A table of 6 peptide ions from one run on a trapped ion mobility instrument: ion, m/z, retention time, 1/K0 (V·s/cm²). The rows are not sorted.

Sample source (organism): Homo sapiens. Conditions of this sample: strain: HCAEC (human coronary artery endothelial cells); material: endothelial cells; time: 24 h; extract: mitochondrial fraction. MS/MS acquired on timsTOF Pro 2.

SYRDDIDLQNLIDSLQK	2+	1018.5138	46.5	1.171
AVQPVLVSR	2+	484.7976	16.4	0.798
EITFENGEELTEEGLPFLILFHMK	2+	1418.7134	53.4	1.421
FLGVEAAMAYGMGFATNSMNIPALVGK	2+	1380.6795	53.4	1.445
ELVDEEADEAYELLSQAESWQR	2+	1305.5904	51.7	1.330
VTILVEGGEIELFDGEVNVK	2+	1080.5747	49.4	1.214